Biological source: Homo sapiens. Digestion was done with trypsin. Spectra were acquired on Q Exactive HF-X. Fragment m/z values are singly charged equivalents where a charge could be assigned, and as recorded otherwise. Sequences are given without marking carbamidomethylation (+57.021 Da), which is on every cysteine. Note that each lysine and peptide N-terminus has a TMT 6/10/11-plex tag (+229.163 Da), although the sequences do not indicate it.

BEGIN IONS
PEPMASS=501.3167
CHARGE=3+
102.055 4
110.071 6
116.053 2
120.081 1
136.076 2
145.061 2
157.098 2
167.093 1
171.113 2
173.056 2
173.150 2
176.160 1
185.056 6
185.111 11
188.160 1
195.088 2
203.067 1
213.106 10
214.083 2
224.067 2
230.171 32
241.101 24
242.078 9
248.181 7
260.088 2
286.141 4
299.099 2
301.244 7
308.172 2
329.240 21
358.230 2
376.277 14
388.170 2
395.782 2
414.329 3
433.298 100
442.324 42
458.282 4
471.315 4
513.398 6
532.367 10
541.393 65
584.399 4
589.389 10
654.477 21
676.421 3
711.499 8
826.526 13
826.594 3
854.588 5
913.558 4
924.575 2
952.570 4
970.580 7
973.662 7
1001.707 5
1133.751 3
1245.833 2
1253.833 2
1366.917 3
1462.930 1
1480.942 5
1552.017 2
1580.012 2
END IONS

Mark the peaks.
376.28 y1+ +K | 433.30 y2+ +G | 532.37 y3+ +V | 589.39 y4+ +G | 676.42 y5+ +S | 329.24 b1+ +V | 442.32 b2+ +L | 541.39 b3+ +V | 654.48 b4+ +L | 711.50 b5+ +G | 826.53 b6+ +D | 913.56 b7+ +S | 970.58 b8+ +G | 952.57 b8-H2O+ | 301.24 a1+ | 414.33 a2+ | 513.40 a3+ | 145.06 internal SG | 157.10 internal GV | 171.11 internal LG | 173.06 internal GD | 185.06 internal DS-H2O | 203.07 internal DS | 242.08 internal GDS-H2O | 260.09 internal GDS | 286.14 internal LGD | 230.17 cleaved tag

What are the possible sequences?
* VLVLGDSGVGK [99%]

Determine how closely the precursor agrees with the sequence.
The m/z should be 501.3167 in theory, so the error is +0.1 ppm.